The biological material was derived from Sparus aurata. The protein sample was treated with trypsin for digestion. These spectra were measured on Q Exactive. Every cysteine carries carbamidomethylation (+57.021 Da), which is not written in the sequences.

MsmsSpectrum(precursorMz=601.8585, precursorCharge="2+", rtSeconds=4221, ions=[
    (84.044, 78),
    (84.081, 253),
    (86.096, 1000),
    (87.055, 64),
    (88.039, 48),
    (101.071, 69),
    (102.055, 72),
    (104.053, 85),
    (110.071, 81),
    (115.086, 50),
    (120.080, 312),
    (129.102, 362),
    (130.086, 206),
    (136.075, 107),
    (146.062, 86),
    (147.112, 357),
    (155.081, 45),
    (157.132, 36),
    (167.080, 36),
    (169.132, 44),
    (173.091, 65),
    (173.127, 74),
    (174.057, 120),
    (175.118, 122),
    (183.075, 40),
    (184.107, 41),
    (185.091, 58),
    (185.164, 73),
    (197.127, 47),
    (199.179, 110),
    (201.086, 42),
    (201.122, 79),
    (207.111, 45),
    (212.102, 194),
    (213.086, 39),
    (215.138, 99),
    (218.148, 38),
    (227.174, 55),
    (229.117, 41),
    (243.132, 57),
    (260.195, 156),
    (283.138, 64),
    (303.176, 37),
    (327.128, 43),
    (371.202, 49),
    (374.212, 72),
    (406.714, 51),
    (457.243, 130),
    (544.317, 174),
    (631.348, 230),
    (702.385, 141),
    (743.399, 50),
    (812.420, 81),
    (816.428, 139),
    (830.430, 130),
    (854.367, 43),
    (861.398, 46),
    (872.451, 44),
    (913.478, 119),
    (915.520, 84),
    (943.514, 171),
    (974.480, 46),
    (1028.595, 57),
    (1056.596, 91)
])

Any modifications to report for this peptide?
Negative.

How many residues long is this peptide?
Residues: 11.

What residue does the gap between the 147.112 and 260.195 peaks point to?
The difference is 113.083, which corresponds to leucine or isoleucine (L/I), residue mass 113.084.

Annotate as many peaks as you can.
147.11 → y1
260.20 → y2
371.20 → b3
743.40 → b7
830.43 → b8
943.51 → b9
1056.60 → b10
129.10 → y1-H2O
130.09 → y1-NH3
1028.60 → y10-H2O
812.42 → b8-H2O
406.71 → b8-H2O^2
915.52 → a9
84.08 → K-NH3 immonium
86.10 → L/I immonium
88.04 → D immonium

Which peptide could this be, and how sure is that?
RVDLSTASLLK [0.99]

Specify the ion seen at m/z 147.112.
Peak at m/z 147.112, assigned y1: the last residue (K), charge 1+.